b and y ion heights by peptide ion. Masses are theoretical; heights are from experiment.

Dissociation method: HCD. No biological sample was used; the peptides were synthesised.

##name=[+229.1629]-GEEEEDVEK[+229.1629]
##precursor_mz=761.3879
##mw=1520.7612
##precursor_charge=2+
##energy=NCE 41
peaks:
(1146.500, 1400) b8
(1106.542, 400) y7
(1017.457, 1700) b7
(977.499, 800) y6
(918.389, 9999) b6
(848.456, 1000) y5
(803.362, 1800) b5
(719.414, 1300) y4
(674.319, 2700) b4
(604.387, 3601) y3
(545.277, 2500) b3
(505.318, 2300) y2
(416.234, 2600) b2
(376.276, 4199) y1
(287.192, 1300) b1
//

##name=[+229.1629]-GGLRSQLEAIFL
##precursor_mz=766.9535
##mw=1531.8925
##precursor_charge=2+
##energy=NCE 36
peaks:
(1254.737, 600) b10
(1141.653, 1300) b9
(1070.616, 900) b8
(941.573, 100) b7
(828.489, 100) b6
(701.406, 2400) b11++
(627.872, 6498) b10++
(613.398, 200) b4
(571.330, 9999) b9++
(535.811, 6098) b8++
(471.290, 300) b7++
(457.297, 800) b3
(414.748, 300) b6++
(287.192, 200) b1
(279.170, 2500) y2
(132.102, 200) y1
//

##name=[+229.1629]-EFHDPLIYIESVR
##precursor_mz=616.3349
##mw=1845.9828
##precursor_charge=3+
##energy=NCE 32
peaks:
(1204.657, 200) y10
(1089.630, 2600) y9
(1081.588, 200) b7
(992.578, 1100) y8
(968.504, 400) b6
(879.493, 5497) y7
(855.420, 200) b5
(766.409, 8300) y6
(758.367, 5898) b4
(643.340, 1200) b3
(622.829, 400) b8++
(603.346, 2800) y5
(545.319, 1200) y9++
(541.298, 1700) b7++
(506.281, 1500) b2
(490.262, 1800) y4
(484.756, 5898) b6++
(428.214, 5698) b5++
(379.687, 9999) b4++
(361.219, 800) y3
(359.213, 500) b1
(322.174, 1700) b3++
(175.119, 800) y1
//

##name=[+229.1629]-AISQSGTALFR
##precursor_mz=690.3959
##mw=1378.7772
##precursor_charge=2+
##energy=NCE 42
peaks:
(1079.584, 1200) y10
(1058.604, 300) b9
(966.500, 1999) y9
(945.520, 1999) b8
(879.468, 600) y8
(874.483, 2500) b7
(773.435, 1899) b6
(751.410, 1300) y7
(716.414, 1500) b5
(664.378, 900) y6
(629.382, 2300) b4
(607.356, 400) y5
(506.309, 1100) y4
(501.323, 2600) b3
(435.271, 800) y3
(414.291, 4799) b2
(322.187, 1400) y2
(301.207, 9999) b1
(175.119, 8798) y1
//

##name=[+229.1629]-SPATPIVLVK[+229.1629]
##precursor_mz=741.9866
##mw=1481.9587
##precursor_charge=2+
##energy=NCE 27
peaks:
(1166.771, 8598) y9
(1107.698, 2500) b9
(1069.718, 300) y8
(1008.629, 2099) b8
(998.681, 1300) y7
(897.633, 8700) y6
(895.545, 2199) b7
(800.581, 300) y5
(796.477, 1800) b6
(687.497, 1899) y4
(588.428, 2900) y3
(586.340, 6899) b4
(583.889, 1800) y9++
(499.844, 300) y7++
(485.292, 1500) b3
(475.344, 2400) y2
(449.320, 500) y6++
(376.276, 4399) y1
(317.202, 9999) b1
//

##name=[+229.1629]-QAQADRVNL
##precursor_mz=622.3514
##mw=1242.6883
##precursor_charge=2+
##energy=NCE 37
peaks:
(886.474, 6381) y8
(815.437, 1701) y7
(743.389, 8510) b5
(687.378, 1701) y6
(628.362, 3618) b4
(616.341, 1064) y5
(556.804, 4043) b8++
(501.314, 9999) y4
(499.783, 1701) b7++
(450.248, 7236) b6++
(429.266, 4467) b2
(358.229, 9574) b1
(246.145, 2127) y2
(132.102, 638) y1
//

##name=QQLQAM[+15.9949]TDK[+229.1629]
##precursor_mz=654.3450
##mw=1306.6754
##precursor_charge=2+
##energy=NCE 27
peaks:
(1051.566, 4499) y7
(938.481, 3899) y6
(810.423, 9999) y5
(739.386, 5800) y4
(592.350, 5898) y3
(526.286, 5097) y7++
(469.744, 3100) y6++
(376.276, 4599) y1
(370.208, 2900) b3
(257.124, 4499) b2
//

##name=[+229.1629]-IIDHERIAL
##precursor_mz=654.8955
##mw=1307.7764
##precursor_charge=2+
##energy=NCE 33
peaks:
(966.537, 2400) y8
(853.453, 900) y7
(837.467, 900) b5
(738.426, 9799) y6
(708.424, 500) b4
(601.367, 400) y5
(589.348, 1999) b8++
(571.365, 9999) b3
(553.830, 1000) b7++
(497.288, 3300) b6++
(472.324, 1600) y4
(456.338, 1000) b2
(419.237, 300) b5++
(354.716, 200) b4++
(343.254, 2700) b1
(203.139, 100) y2
//

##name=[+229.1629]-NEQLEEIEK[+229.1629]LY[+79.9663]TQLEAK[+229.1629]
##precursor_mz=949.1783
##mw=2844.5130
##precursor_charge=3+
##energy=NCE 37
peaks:
(1274.660, 1800) y8
(1214.610, 3501) b8
(1200.111, 1200) b15++
(1161.575, 2199) y7
(1123.110, 600) y14++
(1085.568, 2300) b7
(1079.048, 1700) b13++
(972.484, 5200) b6
(964.495, 1800) b11++
(937.526, 1300) y11++
(918.546, 4499) y6
(880.984, 1300) y10++
(843.441, 5898) b5
(842.980, 4699) b10++
(817.498, 2500) y5
(816.462, 3798) y9++
(786.438, 6498) b9++
(714.398, 4099) b4
(689.440, 2900) y4
(601.314, 6801) b3
(576.355, 5097) y3
(473.256, 6000) b2
(447.313, 8998) y2
(376.276, 9999) y1
(344.213, 3999) b1
//

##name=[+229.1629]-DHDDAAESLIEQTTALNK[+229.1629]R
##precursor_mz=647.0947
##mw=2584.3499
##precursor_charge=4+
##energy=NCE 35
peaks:
(1289.737, 500) y9
(1183.543, 300) b9
(1160.695, 400) y8
(1070.459, 400) b8
(1032.636, 800) y7
(983.427, 800) b7
(931.589, 500) y6
(902.012, 700) y14++
(866.494, 1300) y13++
(854.384, 1200) b6
(801.972, 3000) y12++
(783.347, 1800) b5
(758.456, 1400) y11++
(712.310, 1899) b4
(701.914, 5800) y10++
(645.372, 6298) y9++
(597.283, 500) b3
(580.851, 2700) y8++
(535.733, 1600) b8++
(516.822, 1500) y7++
(492.217, 1899) b7++
(482.256, 700) b2
(466.298, 500) y6++
(427.696, 3000) b6++
(415.774, 200) y5++
(392.177, 8300) b5++
(380.256, 200) y4++
(356.659, 9999) b4++
(345.197, 700) b1
(299.145, 1300) b3++
(241.632, 1000) b2++
(175.119, 1200) y1
//

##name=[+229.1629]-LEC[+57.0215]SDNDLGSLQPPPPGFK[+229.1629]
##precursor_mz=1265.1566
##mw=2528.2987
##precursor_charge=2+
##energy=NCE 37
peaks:
(1561.737, 900) b12
(1433.678, 600) b11
(1353.773, 100) y11
(1320.594, 1100) b10
(1233.562, 700) b9
(1176.540, 900) b8
(1063.456, 3701) b7
(968.577, 5400) y7
(948.429, 600) b6
(871.524, 5400) y6
(834.386, 2500) b5
(774.471, 9999) y5
(719.360, 500) b4
(677.418, 3501) y4
(632.328, 1000) b3
(580.366, 1000) y3
(523.344, 500) y2
(472.297, 1600) b2
(376.276, 1600) y1
(343.254, 1200) b1
//

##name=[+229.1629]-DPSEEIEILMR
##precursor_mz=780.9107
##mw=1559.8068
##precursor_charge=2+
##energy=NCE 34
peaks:
(1386.702, 300) b10
(1255.662, 800) b9
(1216.624, 8798) y10
(1142.578, 1300) b8
(1119.571, 400) y9
(1032.539, 200) y8
(1029.494, 3100) b7
(903.497, 700) y7
(900.451, 800) b6
(787.367, 2400) b5
(774.454, 900) y6
(661.370, 300) y5
(658.325, 800) b4
(608.816, 200) y10++
(532.328, 2099) y4
(529.282, 300) b3
(442.250, 200) b2
(419.243, 600) y3
(345.197, 9999) b1
(306.159, 400) y2
(175.119, 2800) y1
//

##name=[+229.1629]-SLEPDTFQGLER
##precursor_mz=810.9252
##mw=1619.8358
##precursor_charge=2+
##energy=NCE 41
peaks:
(1304.648, 400) y11
(1204.605, 400) b9
(1191.564, 400) y10
(1147.583, 400) b8
(1062.521, 5000) y9
(1019.525, 900) b7
(965.469, 400) y8
(872.456, 2700) b6
(850.442, 7797) y7
(771.409, 4899) b5
(749.394, 800) y6
(656.382, 400) b4
(602.326, 700) y5
(559.329, 9999) b3
(474.267, 1800) y4
(430.286, 5000) b2
(417.246, 500) y3
(317.202, 9799) b1
(304.162, 1000) y2
(175.119, 8700) y1
//

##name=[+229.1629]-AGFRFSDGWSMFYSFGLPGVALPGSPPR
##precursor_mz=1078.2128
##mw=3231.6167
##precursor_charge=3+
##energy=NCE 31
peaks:
(1614.864, 724) y16
(1451.801, 1160) y15
(1364.769, 1160) y14
(1312.154, 724) b22++
(1255.612, 724) b21++
(1217.700, 1739) y13
(1170.559, 435) b19++
(1160.679, 435) y12
(1093.522, 5507) b17++
(1047.595, 9999) y11
(1036.980, 7392) b16++
(1010.526, 870) b7
(1008.469, 1014) b15++
(950.542, 724) y10
(934.935, 2610) b14++
(891.419, 2029) b13++
(809.887, 2610) b12++
(794.452, 1305) y8
(736.353, 724) b11++
(723.415, 435) y7
(670.833, 435) b10++
(610.331, 2610) y6
(524.301, 724) y11++
(505.766, 1160) b7++
(369.224, 435) y3
(120.081, 290) imm. F
//